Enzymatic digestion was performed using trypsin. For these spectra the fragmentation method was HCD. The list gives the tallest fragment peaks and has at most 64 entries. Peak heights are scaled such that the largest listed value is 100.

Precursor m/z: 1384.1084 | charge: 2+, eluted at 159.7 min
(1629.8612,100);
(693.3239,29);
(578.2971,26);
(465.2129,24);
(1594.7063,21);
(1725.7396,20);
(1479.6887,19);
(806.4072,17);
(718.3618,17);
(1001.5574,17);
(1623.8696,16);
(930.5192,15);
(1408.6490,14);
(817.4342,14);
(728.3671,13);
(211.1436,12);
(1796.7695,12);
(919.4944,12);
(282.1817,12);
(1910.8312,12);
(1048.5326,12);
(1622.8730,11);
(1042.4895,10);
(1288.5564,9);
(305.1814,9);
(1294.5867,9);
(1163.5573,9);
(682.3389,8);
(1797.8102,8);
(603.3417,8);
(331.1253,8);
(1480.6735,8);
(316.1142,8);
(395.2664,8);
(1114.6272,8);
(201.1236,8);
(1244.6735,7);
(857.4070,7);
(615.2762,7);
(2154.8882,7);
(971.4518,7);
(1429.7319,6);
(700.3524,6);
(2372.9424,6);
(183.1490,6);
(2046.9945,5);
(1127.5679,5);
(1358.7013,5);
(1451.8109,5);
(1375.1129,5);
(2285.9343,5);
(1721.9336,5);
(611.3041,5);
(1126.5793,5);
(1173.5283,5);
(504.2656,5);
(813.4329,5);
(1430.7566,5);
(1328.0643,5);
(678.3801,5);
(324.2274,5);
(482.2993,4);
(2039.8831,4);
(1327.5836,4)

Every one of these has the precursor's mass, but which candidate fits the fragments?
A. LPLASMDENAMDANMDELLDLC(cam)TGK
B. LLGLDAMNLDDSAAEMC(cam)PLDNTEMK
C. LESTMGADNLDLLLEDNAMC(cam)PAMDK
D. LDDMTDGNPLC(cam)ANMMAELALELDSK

Option A.

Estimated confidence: high
Annotated peaks: 305.1814 y3 | 465.2129 y4 | 578.2971 y5 | 693.3239 y6 | 806.4072 y7 | 919.4944 y8 | 1048.5326 y9 | 1163.5573 y10 | 1294.5867 y11 | 1408.6490 y12 | 1479.6887 y13 | 1594.7063 y14 | 1725.7396 y15 | 1796.7695 y16 | 1910.8312 y17 | 2039.8831 y18 | 2154.8882 y19 | 2285.9343 y20 | 2372.9424 y21 | 1327.5836 y24 2+ | 211.1436 b2 | 324.2274 b3 | 395.2664 b4 | 482.2993 b5 | 728.3671 b7 | 857.4070 b8 | 971.4518 b9 | 1042.4895 b10 | 1173.5283 b11 | 1288.5564 b12 | 183.1490 a2 | 1375.1129 prec-H2O 2+ | 282.1817 internal-PLA | 615.2762 internal-PLASMD